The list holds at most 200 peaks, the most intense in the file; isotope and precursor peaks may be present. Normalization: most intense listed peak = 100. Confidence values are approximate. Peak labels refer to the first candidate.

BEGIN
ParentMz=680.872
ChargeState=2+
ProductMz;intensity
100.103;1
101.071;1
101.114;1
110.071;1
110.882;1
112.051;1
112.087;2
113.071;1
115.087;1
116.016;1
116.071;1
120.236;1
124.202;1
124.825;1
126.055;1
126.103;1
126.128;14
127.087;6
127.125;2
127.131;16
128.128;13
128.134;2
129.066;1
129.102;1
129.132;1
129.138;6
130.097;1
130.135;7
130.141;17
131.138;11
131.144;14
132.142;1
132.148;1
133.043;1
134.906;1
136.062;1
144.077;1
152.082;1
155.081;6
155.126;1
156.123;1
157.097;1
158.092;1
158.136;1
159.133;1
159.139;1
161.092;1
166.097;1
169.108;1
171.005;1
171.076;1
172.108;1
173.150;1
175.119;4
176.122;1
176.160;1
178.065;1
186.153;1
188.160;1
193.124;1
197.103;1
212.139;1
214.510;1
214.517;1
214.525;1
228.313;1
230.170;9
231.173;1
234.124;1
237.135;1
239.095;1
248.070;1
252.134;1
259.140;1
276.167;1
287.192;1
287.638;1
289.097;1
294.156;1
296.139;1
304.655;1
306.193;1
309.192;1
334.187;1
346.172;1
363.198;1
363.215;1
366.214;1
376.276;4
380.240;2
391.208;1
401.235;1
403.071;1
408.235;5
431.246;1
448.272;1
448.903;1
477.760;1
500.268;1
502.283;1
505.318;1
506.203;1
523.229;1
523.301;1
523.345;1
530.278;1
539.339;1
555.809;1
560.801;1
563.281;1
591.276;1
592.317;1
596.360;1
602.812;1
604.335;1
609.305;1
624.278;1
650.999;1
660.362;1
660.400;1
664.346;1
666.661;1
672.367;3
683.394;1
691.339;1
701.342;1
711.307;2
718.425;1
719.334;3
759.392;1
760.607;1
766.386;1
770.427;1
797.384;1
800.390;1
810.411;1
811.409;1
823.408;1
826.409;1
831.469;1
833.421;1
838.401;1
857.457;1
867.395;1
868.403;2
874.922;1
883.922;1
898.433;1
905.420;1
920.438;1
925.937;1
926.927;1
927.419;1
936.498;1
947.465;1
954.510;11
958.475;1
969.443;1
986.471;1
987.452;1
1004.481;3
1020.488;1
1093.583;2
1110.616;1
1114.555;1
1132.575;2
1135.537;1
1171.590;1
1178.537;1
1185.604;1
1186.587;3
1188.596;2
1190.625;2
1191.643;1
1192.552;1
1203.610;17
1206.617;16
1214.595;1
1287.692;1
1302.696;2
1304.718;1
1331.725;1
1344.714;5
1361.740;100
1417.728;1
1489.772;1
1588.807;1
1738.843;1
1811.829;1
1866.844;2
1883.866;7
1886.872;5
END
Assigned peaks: 376.276 = y1, 523.345 = y2, 660.400 = y3, 831.469 = y5, 287.192 = b1, 401.235 = b2, 530.278 = b3, 701.342 = b5, 838.401 = b6, 502.283 = a3, 810.411 = a6, 672.367 = prec-NH3^2+, 110.071 = immonium H, 230.170 = cleaved tag, 126.128 = tag reporter, 127.125 = tag reporter, 127.131 = tag reporter, 128.128 = tag reporter, 128.134 = tag reporter, 129.132 = tag reporter, 129.138 = tag reporter, 130.135 = tag reporter, 130.141 = tag reporter, 131.138 = tag reporter, 131.144 = tag reporter, 132.142 = tag reporter isotope, 132.148 = tag reporter isotope, 231.173 = cleaved tag isotope
Hits:
1) [+229.1629]-GNENGHFK[+229.1629] | fairly high
Modifications: a TMT 6/10/11-plex tag on the N-terminus and a TMT 6/10/11-plex tag on K8
Formula: C54[13C]8H95N15[15N]2O17
Explained intensity: 32%
Cleavages seen: 6 of 7
From protein: Desmocollin-3 (DSC3, Q14574)
Residues: 398-405
Taxon: Homo sapiens
Order not fixed by the main ion series: N4-G5

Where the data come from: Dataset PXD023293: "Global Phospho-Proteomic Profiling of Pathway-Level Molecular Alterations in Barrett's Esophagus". Organism: Homo sapiens. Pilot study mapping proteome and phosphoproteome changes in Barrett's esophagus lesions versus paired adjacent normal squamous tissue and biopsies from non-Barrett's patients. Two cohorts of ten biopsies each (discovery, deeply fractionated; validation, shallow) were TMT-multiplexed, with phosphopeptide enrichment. Sample details: material: esophageal biopsy; multiplexed: Barrett's esophagus, paired adjacent normal and non-Barrett's control biopsies. Enzyme: trypsin. The mass spectrometer was Q Exactive HF-X. Peaks come from MaxQuant's processed lists, in which most multiply charged fragments are given as 1+.